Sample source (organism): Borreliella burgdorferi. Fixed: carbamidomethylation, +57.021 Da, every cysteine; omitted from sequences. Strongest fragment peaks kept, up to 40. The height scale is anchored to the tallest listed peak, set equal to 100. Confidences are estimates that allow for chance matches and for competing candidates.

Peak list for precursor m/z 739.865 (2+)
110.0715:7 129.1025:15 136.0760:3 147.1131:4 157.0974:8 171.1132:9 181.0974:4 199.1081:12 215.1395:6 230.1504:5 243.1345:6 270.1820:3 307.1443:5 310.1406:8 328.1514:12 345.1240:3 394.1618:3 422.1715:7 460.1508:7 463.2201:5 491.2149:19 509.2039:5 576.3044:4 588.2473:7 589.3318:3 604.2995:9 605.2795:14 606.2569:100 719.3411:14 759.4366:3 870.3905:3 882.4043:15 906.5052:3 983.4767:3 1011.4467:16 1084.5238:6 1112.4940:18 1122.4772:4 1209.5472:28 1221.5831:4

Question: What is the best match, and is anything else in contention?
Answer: GVIPTEYIPSCDK (99%)

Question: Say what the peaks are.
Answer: 606.2569: y5, 1209.5472: y10, 491.2149: int PTEY, 1112.4940: y9, 1011.4467: y8, 882.4043: y7, 129.1025: a2, 605.2795: y10 2+, 719.3411: y6, 199.1081: int PT, 328.1514: int PTE, 171.1132: int PT-CO, 604.2995: int PTEYI, 310.1406: int PTE-H2O, 157.0974: b2, 460.1508: int PSCD, 588.2473: y5-H2O, 422.1715: y3, 509.2039: y4, 147.1131: y1, 181.0974: int PT-H2O, 394.1618: int TEY, 270.1820: b3, 345.1240: int PSC, 136.0760: immonium Y

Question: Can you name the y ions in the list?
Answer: y1, y3, y4, y5, y6, y7, y8, y9 and y10.

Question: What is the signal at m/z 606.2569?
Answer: The identity of the m/z 606.2569 peak is y5: the last 5 residues (PSCDK), charge 1+.

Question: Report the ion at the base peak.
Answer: For m/z 606.2569, the assignment is y5: the last 5 residues (PSCDK), charge 1+.